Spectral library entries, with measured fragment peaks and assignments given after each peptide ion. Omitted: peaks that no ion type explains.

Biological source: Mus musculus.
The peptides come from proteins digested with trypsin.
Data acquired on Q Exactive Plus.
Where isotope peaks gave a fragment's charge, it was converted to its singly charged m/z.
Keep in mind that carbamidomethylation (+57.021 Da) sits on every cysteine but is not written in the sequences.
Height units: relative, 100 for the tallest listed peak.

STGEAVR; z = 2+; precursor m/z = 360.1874
60.045 36 [a1]
72.081 11 [V immonium]
74.061 18 [T immonium]
84.045 8 [E-H2O immonium]
102.055 8 [E immonium]
112.087 4 [R-NH3 immonium]
131.082 5 [internal TG-CO]
141.066 6 [internal TG-H2O]
143.118 4 [internal AV-CO]
158.092 8 [y1-NH3]
159.076 11 [internal TG]
161.092 61 [a2]
169.061 5 [internal GE-H2O]
171.076 14 [b2-H2O]
171.113 5 [internal AV]
175.119 47 [y1]
187.071 10 [internal GE]
189.087 24 [b2]
228.098 6 [b3-H2O]
257.161 9 [y2-NH3]
258.109 15 [internal GEA]
274.187 8 [y2]
328.198 6 [y3-NH3]
345.224 35 [y3]
456.255 3 [y4-H2O]
474.267 17 [y4]
514.263 4 [y5-NH3]
531.289 100 [y5]
632.335 5 [y6]
Posterior probability: 0.99

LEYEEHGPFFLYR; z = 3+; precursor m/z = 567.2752
120.081 8 [F immonium]
136.076 27 [Y immonium]
167.093 5 [internal HG-CO]
175.119 26 [y1]
195.088 9 [internal HG]
215.139 48 [a2]
239.112 5 [internal EH-CO]
243.134 12 [b2]
249.098 9 [internal EH-H2O]
265.119 18 [internal EY-CO]
267.108 10 [internal EH]
275.104 6 [internal EY-H2O]
293.113 10 [internal EY]
338.181 9 [y2]
451.268 12 [y3]
518.773 22 [y8²⁺]
574.290 9 [y9-H2O²⁺]
598.329 8 [y4]
729.347 12 [y11²⁺]
842.453 38 [y6]
899.475 100 [y7]
1036.539 18 [y8]
1165.575 11 [y9]
Posterior probability: 0.99

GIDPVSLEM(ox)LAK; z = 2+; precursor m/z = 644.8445
129.102 7 [y1-H2O]
130.086 4 [y1-NH3]
143.118 100 [a2]
147.112 11 [y1]
169.133 47 [internal PV-CO]
171.112 35 [b2]
185.091 12 [internal DP-CO]
197.128 19 [internal PV]
213.087 19 [internal DP]
218.149 9 [y2]
229.118 3 [internal ID]
277.086 4 [internal EM(ox)]
284.159 9 [internal PVS]
286.139 16 [b3]
312.154 7 [internal DPV]
331.233 7 [y3]
383.192 3 [b4]
390.170 3 [internal LEM(ox)]
414.270 4 [y4-CH4SO]
477.198 6 [internal SLEM(ox)]
478.269 7 [y4]
526.286 5 [internal PVSLE]
543.310 5 [y5-CH4SO]
607.310 10 [y5]
656.394 4 [y6-CH4SO]
673.320 4 [internal PVSLEM(ox)]
720.392 9 [y6]
743.431 40 [y7-CH4SO]
789.417 4 [y7-H2O]
807.424 65 [y7]
842.491 10 [y8-CH4SO]
906.491 17 [y8]
939.551 15 [y9-CH4SO]
1003.553 40 [y9]
1054.573 4 [y10-CH4SO]
Posterior probability: 0.99